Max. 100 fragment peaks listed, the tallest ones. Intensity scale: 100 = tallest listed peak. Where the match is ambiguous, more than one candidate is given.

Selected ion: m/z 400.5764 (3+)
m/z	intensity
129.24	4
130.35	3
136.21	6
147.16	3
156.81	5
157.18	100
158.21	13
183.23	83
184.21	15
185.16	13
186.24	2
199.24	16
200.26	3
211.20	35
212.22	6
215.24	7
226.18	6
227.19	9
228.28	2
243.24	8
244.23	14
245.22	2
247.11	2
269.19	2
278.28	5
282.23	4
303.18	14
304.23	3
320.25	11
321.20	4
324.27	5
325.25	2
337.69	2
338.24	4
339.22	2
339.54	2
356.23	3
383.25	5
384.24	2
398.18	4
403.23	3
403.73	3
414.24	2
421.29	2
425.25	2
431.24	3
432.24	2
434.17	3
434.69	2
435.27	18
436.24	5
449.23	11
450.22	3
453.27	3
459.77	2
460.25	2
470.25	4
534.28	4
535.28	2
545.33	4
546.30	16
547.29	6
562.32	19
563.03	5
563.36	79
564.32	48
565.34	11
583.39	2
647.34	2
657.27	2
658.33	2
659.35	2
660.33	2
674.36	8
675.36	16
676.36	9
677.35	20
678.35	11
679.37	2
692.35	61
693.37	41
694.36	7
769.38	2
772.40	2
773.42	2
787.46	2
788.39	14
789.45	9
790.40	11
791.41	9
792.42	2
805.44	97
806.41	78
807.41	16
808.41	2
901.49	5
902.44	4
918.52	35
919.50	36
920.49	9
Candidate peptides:
1. AIPLLEYRPK [very strong, 99%]
Modified residues: none
Monoisotopic mass: 1198.7074 Da
Precursor error: -0.0 ppm
Share of listed intensity explained: 41%
Bond coverage: 6 of 9
From protein: Phycobilisome linker polypeptide (Tery_3909, Q10XT2)
Ion assignments: 157.18 a2, 805.44 y6, 563.36 y4, 692.35 y5, 918.52 y7, 675.36 y5-NH3, 546.30 y4-NH3, 788.39 y6-NH3, 244.23 y2, 676.36 y5-NH3 M+1, 227.19 y2-NH3, 674.36 y5-H2O, 547.29 y4-NH3 M+1, 136.21 imm(Y), 226.18 y2-H2O, 383.25 y3-NH3, 545.33 y4-H2O, 282.23 b3, 147.16 y1, 403.23 y6(2+), 384.24 y3-NH3 M+1

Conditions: The material is from Trichodesmium erythraeum IMS101. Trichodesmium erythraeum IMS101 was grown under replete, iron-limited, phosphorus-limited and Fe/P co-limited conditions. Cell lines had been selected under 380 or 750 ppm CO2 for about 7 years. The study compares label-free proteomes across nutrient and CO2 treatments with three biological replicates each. Sample details: strain: IMS101. The enzyme used for digestion was trypsin. Instrument used: Orbitrap Fusion. Fragment m/z values are accurate only to about 0.5.